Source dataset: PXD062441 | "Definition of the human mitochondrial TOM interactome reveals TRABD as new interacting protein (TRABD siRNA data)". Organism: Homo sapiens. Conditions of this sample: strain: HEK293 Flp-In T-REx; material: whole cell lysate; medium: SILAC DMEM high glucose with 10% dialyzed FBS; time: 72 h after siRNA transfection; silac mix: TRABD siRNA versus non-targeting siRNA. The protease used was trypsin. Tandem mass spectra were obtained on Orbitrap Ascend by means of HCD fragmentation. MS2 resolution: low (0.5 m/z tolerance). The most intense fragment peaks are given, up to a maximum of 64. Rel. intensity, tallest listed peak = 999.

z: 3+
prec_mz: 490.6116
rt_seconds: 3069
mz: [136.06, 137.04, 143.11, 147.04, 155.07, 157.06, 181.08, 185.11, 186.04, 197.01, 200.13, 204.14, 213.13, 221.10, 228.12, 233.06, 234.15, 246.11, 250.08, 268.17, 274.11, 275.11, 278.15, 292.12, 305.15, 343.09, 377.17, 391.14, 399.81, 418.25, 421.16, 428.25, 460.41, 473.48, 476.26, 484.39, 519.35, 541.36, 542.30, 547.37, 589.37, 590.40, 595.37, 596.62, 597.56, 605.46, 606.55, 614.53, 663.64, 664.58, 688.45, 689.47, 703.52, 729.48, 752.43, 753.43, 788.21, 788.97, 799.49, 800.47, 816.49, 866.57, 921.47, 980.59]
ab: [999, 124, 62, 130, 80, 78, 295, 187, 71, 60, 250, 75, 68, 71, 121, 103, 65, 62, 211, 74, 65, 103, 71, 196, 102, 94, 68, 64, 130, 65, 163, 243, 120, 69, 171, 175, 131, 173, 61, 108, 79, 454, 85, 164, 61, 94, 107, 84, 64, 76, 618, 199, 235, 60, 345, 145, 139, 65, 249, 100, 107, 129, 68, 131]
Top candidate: NYVLNYLATR[Label:13C(6)15N(4)]PK[Label:13C(6)15N(2)] (confidence 0.99)
Modifications: a heavy SILAC label on R10 and a heavy SILAC label on K12; Share of listed intensity explained: 30%; Bonds covered: 9 of 11; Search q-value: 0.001; Species: Homo sapiens; Observed mass: 1468.813 Da; Residues whose order the peaks leave open: N1-Y2, R10-P11
Matched peaks: 136.06 (Y immonium), 155.07 (y1), 250.08 (a2), 278.15 (b2), 377.17 (b3), 418.25 (y3), 476.26 (b8 2+), 519.35 (y4), 547.37 (y9 2+), 590.40 (y5), 703.52 (y6), 866.57 (y7), 980.59 (y8)